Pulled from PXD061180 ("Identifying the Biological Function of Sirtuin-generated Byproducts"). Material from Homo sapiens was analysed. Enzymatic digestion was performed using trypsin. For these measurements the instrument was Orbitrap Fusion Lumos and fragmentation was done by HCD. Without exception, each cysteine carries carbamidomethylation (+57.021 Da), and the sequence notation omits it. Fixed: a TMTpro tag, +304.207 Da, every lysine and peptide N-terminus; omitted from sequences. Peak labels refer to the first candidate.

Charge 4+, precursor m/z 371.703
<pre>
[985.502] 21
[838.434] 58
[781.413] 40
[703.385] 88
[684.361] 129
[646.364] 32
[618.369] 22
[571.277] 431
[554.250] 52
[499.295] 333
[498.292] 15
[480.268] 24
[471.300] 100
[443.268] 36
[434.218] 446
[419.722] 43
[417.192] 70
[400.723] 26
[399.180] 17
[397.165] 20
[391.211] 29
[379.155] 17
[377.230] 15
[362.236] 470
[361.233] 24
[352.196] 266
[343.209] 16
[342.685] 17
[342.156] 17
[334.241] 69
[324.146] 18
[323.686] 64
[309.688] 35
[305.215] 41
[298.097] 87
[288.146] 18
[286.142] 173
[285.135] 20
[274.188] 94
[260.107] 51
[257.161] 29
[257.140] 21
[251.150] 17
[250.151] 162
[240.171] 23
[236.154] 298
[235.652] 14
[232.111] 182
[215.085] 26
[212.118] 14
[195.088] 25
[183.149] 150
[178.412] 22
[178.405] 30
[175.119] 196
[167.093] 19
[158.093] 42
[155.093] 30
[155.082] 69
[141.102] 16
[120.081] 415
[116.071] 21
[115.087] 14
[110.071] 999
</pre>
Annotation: [(175.12, "y(1)"), (274.19, "y(2)"), (434.22, "y(3)"), (571.28, "y(4)"), (286.14, "y(4)(2+)"), (684.36, "y(5)"), (342.69, "y(5)(2+)"), (781.41, "y(6)"), (391.21, "y(6)(2+)"), (838.43, "y(7)"), (419.72, "y(7)(2+)"), (985.50, "y(8)"), (362.24, "b(1)"), (499.30, "b(2)"), (250.15, "b(2)(2+)"), (646.36, "b(3)"), (323.69, "b(3)(2+)"), (703.39, "b(4)"), (352.20, "b(4)(2+)"), (400.72, "b(5)(2+)"), (158.09, "y(1)-NH3"), (257.16, "y(2)-NH3"), (417.19, "y(3)-NH3"), (554.25, "y(4)-NH3"), (334.24, "a(1)"), (471.30, "a(2)"), (618.37, "a(3)"), (155.08, "int GP"), (232.11, "int CV-CO"), (251.15, "int IH"), (257.14, "int HF-CO"), (260.11, "int CV"), (285.14, "int HF"), (298.10, "int HC"), (342.16, "int HFG"), (397.17, "int HCV"), (110.07, "imm H"), (120.08, "imm F"), (305.22, "whole tag")]
Top hit: GHFGPIHCVR [99%]
Formula: C60[13C]7H103N19[15N]2O15S
Theoretical neutral mass: 1482.7839 Da
Bond coverage: 9 of 9
Protein's organism: Homo sapiens
Order taken from the database: none